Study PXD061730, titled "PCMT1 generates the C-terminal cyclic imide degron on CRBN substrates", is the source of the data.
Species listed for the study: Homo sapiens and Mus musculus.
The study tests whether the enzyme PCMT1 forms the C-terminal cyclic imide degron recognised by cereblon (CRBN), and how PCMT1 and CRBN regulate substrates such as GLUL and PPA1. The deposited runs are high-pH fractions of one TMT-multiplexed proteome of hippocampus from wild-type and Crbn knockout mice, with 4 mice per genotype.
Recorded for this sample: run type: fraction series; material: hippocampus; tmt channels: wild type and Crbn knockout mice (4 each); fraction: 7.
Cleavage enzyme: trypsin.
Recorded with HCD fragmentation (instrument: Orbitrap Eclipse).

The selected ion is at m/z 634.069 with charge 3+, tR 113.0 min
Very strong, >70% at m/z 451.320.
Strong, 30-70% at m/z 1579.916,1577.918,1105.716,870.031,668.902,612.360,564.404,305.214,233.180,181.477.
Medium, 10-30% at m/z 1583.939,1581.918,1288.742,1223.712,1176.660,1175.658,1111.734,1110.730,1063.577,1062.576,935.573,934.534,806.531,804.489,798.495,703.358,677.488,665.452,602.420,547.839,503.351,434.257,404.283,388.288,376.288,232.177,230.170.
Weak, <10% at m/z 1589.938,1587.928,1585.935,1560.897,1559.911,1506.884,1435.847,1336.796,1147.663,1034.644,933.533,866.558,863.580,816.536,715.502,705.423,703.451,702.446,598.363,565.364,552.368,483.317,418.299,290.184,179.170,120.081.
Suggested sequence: [+304.2071]-EK[+304.2071]VEELIK[+304.2071] 90%
Matched intensity: 34% | Cleavages seen: 7 of 7 | Measured neutral mass: 1899.185 Da | Order not shown by the fragments: none
Assignments: whole tag = 305.214, b1 = 434.257, y1 = 451.320, b3^2 = 483.317, b4^2 = 547.839, y2 = 564.404, b5^2 = 612.360, b6^2 = 668.902, y3 = 677.488, y4 = 806.531, b2 = 866.558, y5 = 935.573, y6 = 1034.644, b5 = 1223.712, b6 = 1336.796